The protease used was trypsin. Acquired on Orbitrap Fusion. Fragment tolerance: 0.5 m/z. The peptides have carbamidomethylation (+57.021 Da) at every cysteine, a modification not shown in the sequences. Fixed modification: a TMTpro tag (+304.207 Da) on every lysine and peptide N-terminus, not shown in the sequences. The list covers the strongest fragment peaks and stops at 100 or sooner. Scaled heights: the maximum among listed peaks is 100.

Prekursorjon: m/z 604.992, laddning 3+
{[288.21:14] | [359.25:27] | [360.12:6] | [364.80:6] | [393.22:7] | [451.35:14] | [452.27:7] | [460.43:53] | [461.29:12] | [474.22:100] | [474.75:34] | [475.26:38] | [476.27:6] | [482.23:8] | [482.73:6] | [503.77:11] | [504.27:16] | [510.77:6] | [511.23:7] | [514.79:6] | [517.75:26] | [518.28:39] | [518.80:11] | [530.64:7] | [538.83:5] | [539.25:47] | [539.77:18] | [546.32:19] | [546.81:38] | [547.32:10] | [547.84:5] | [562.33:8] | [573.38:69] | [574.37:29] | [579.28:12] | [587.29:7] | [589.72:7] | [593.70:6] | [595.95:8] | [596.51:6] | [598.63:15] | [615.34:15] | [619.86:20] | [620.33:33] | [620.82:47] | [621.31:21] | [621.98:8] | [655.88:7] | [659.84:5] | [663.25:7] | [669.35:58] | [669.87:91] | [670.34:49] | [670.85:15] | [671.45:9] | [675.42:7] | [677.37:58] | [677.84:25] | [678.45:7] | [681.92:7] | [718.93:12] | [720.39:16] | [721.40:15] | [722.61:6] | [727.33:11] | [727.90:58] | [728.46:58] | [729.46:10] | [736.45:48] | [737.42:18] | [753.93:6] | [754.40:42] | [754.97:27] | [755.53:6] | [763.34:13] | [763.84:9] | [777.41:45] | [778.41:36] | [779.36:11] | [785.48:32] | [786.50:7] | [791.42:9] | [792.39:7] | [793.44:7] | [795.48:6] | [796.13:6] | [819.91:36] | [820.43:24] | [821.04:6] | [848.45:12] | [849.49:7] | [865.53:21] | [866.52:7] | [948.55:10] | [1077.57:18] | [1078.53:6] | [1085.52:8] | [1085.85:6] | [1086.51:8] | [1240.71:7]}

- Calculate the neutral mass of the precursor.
  1811.954 Da, which is the difference m/z − 1.00728 multiplied by 3.

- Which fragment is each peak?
  288.21 y2, 359.25 y3, 460.43 y4, 573.38 y5, 736.45 y6, 865.53 y7, 514.79 y8^2, 1085.52 y9, 615.34 b2, 728.46 b3, 785.48 b4, 948.55 b5, 1077.57 b6, 539.25 b6^2, 1240.71 b7, 620.82 b7^2, 677.37 b8^2, 727.90 b9^2, 763.34 b10^2, 819.91 b11^2, 848.45 y7-NH3, 718.93 b9-H2O^2, 754.40 b10-H2O^2, 587.29 a2, 360.12 y3 isotope, 461.29 y4 isotope, 574.37 y5 isotope, 729.46 b3 isotope, 737.42 y6 isotope, 786.50 b4 isotope, 849.49 y7-NH3 isotope, 866.52 y7 isotope, 1078.53 b6 isotope

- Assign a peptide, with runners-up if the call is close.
  1. M(ox)YLGYEYITAIR | firm, 99%

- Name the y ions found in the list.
  y2, y3, y4, y5, y6, y7, y8 and y9.